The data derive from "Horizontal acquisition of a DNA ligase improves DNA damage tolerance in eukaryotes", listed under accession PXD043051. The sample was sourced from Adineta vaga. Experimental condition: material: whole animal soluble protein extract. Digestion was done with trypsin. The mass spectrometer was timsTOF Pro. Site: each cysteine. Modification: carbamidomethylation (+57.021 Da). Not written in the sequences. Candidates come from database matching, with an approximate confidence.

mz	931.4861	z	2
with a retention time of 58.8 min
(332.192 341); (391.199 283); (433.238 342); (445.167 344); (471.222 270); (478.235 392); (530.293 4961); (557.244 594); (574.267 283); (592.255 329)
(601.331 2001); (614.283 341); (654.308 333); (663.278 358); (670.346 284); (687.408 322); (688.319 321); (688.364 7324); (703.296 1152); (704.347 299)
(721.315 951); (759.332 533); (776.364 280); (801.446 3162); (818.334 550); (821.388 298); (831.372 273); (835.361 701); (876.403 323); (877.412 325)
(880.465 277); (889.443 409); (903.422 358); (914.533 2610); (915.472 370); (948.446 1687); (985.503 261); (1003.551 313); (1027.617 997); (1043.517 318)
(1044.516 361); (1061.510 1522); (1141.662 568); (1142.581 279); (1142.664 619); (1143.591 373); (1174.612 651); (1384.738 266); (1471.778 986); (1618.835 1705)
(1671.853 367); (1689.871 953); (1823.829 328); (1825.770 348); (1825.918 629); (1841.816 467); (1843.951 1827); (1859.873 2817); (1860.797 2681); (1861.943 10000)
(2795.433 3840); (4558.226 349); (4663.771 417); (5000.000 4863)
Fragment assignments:
y4	332.192
y5	433.238
y6	530.293
y7	601.331
y8	688.364
y9	801.446
y10	914.533
y11	1027.617
y12	1141.662
y14	1384.738
y15	1471.778
y16	1618.835
y17	1689.871
b4	391.199
b5	478.235
b7	721.315
b8	835.361
b9	948.446
b11	1174.612
y8-H2O	670.346
y17-H2O	1671.853
b6-H2O	574.267
b7-H2O	703.296
b8-NH3	818.334
b10-H2O	1043.517
b10-NH3	1044.516
int(SNEN)	445.167
int(NENI)	471.222
y12 isotope	1142.664
Top candidate: TAAFSNENILISAPTGAGK, very strong
PTMs: none
Calculated monoisotopic mass: 1860.9581 Da
Precursor error: -0.3 ppm
Matched intensity: 48%
Backbone bonds with an ion: 13 of 18
Precursor neutral mass: 1860.958 Da
Stretches of unproven order: T1-A2, N6-E7, G16-K19